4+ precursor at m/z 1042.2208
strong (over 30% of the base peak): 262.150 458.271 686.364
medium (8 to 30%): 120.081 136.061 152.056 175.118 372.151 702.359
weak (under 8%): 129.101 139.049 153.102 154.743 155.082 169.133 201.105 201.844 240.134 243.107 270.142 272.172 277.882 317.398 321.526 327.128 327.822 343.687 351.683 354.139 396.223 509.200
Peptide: QNEPGLQTEDVQKPPLQM(ox)DNSVFLDDDS(ph)NQPMPVSR as its M+1 isotope (confidence 25%) or QNEPGLQTEDVQKPPLQM(ox)DNS(ph)VFLDDDSNQPMPVSR as its M+1 isotope (confidence 20%) or QNEPGLQT(ph)EDVQKPPLQM(ox)DNSVFLDDDSNQPMPVSR as its M+1 isotope (confidence 10%)
The doubt is over which residue is modified.
Observed mass: 4164.854 Da (M+1 peak)
Peak labels for the first candidate:
458.271 y(4)
686.364 y(6)
262.150 y(2)
175.118 y(1)
372.151 b(3)
120.081 imm(F)
396.223 int PGLQ
509.200 b(5)-NH3
243.107 b(2)
354.139 b(3)-H2O
155.082 int PG
343.687 y(6)²⁺

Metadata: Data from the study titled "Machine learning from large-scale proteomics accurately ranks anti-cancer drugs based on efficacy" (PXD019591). Organism of origin: Homo sapiens. Experimental condition: material: cancer cell line. The peptides result from digestion with trypsin. The instrument was Q Exactive Plus.